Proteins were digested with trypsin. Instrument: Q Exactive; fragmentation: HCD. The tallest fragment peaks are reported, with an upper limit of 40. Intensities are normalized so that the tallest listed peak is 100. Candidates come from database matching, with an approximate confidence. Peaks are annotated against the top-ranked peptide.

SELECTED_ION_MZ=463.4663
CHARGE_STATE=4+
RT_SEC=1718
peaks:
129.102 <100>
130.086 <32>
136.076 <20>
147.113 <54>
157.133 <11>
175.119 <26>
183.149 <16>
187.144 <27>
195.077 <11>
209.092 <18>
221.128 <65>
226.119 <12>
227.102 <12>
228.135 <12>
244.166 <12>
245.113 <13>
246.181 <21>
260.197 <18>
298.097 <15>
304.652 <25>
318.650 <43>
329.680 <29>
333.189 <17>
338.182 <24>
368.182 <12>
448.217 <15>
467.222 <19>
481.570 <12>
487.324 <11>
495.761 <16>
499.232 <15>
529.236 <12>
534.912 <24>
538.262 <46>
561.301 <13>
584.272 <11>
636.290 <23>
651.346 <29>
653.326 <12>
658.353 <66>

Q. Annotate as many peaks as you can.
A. [(147.113, "y1+"), (260.197, "y2+"), (487.324, "y4+"), (244.166, "y4++"), (495.761, "y8++"), (653.326, "y10++"), (481.570, "y11+++"), (534.912, "y12+++"), (129.102, "y1-H2O+"), (130.086, "y1-NH3+"), (221.128, "a2+")]

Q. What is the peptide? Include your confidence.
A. TFC[+57.0215]HWEHDNHVQLK
Certainty: 0.99